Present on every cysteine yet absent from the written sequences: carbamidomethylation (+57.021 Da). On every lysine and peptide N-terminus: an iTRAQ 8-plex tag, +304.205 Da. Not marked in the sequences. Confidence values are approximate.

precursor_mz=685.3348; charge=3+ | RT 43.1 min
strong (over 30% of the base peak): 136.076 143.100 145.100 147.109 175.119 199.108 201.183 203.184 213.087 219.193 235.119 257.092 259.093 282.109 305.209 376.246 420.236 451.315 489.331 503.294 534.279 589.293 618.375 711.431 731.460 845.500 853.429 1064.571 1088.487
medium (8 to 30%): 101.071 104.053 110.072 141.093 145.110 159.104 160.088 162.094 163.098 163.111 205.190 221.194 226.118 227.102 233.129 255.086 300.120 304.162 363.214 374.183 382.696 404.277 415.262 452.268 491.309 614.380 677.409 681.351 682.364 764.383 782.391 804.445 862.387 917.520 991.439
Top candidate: DNFTAIPEGTN[Deamidated]GVEER - 98%
Chemical formula: C80[13C]7H136N23[15N]O33
Calculated mass: 2052.9907 Da
Backbone bonds with an ion: 11 of 15
Protein: Dihydropyrimidinase-related protein 3 (DPYSL3, Q14195)
Precursor neutral mass: 2052.983 Da
Fragment assignments:
175.119  y1
304.162  y2
589.293  y5
862.387  y8
991.439  y9
1088.487  y10
420.236  b1
534.279  b2
681.351  b3
782.391  b4
853.429  b5
764.383  b4-H2O

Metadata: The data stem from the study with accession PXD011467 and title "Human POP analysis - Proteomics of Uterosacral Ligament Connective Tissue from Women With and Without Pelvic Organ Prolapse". Taxon: Homo sapiens. Sample conditions: material: uterosacral ligament connective tissue. The protease used was trypsin. Tandem mass spectra were obtained on Q Exactive.